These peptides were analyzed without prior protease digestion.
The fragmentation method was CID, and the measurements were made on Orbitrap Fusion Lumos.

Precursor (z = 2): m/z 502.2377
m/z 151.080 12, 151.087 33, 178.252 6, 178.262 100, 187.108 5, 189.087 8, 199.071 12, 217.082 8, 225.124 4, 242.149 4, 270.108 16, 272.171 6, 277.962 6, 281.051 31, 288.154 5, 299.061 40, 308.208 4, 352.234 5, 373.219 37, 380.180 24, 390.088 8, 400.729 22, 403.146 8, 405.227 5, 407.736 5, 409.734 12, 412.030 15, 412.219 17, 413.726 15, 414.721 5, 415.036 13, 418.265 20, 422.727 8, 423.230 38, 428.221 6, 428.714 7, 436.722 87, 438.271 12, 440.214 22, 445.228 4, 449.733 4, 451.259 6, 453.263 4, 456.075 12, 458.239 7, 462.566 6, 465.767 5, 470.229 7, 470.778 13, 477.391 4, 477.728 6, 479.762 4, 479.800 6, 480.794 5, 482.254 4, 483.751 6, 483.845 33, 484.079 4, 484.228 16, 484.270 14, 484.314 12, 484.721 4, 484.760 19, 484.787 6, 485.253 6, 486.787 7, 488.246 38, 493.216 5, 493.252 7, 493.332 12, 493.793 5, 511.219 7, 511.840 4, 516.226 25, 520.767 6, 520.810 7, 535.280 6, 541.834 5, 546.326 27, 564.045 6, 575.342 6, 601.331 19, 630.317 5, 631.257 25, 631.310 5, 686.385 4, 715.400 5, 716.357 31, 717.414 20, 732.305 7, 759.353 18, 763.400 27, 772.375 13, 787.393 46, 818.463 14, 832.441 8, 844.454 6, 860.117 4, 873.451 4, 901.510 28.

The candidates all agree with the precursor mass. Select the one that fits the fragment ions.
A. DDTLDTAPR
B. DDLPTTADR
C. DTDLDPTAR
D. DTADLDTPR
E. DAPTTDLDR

D - DTADLDTPR.

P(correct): 99%
Fragment assignments:
787.393  y7
488.246  y4
373.219  y3
716.357  y6
516.226  b5
631.257  b6
601.331  y5
270.108  b3-H2O
199.071  b2-H2O
217.082  b2
189.087  a2
403.146  b4
732.305  b7
272.171  y2